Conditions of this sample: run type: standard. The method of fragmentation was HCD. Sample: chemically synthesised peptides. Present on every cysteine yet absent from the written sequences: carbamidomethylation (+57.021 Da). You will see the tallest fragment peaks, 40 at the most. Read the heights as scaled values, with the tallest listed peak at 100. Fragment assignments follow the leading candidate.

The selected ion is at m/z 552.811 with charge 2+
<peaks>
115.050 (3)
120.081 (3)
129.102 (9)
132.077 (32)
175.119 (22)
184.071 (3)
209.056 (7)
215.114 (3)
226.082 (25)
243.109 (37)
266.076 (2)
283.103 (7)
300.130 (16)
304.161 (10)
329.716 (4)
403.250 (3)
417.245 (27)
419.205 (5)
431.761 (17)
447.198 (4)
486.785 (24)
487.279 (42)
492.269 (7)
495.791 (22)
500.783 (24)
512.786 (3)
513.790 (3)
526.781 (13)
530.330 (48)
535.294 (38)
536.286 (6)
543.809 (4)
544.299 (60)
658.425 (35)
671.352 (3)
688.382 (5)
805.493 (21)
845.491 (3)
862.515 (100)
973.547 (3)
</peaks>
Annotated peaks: y1 (175.119), y2 (304.161), y3 (417.245), y4 (530.330), y5 (658.425), y5^2 (329.716), y6 (805.493), y6^2 (403.250), y7 (862.515), y7^2 (431.761), y8^2 (495.791), b2 (243.109), b3 (300.130), b4 (447.198), b6 (688.382), y7-NH3 (845.491), y8-NH3 (973.547), y8-H2O^2 (486.785), y8-NH3^2 (487.279), b2-NH3 (226.082), b3-NH3 (283.103), b6-NH3 (671.352), a2 (215.114), a4 (419.205), prec-H2O^2 (543.809), prec-NH3^2 (544.299), F immonium (120.081)
Peptide candidates: {"NQGFKIIER": "high, 99%"}
PTMs: none | Molecular formula: C49H81N15O14 | Bonds covered: 8 of 8 | Precursor neutral mass: 1103.607 Da | Stretches of unproven order: none